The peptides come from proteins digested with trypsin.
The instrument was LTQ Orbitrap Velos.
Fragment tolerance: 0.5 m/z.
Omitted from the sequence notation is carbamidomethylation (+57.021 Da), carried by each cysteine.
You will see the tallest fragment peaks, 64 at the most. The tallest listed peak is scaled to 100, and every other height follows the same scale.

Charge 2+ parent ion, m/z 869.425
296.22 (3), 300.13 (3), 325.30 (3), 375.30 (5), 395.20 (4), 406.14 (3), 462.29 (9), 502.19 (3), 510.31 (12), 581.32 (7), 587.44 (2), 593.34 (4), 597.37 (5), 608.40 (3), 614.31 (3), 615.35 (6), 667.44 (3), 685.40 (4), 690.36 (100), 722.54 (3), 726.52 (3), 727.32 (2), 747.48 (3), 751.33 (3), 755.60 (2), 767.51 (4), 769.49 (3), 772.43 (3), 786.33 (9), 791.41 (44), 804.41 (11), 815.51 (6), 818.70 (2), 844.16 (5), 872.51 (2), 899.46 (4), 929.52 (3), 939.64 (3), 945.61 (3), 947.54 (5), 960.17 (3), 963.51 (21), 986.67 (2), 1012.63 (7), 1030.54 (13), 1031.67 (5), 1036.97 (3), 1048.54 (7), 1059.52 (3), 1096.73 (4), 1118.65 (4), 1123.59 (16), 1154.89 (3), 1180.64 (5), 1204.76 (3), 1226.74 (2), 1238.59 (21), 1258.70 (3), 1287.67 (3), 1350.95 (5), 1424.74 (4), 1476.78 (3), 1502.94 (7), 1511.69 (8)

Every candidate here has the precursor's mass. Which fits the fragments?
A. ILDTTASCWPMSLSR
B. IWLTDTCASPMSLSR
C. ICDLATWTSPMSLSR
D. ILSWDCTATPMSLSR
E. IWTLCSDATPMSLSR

D fits best. Matched b and y ion counts: 11 for A, 7 for B, 7 for C, 14 for D and 9 for E.

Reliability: 0.99
Annotated peaks:
296.22 → b3-H2O+
375.30 → y3+
462.29 → y4+
587.44 → a5+
593.34 → y5+
597.37 → b5-H2O+
615.35 → b5+
690.36 → y6+
791.41 → y7+
929.52 → b8-H2O+
945.61 → y9-H2O+
947.54 → b8+
963.51 → y9+
1030.54 → b9-H2O+
1031.67 → b9-H2O+ 13C
1048.54 → b9+
1123.59 → y10+
1238.59 → y11+
1258.70 → b11-H2O+
1424.74 → y12+
1476.78 → b13+
1511.69 → y13+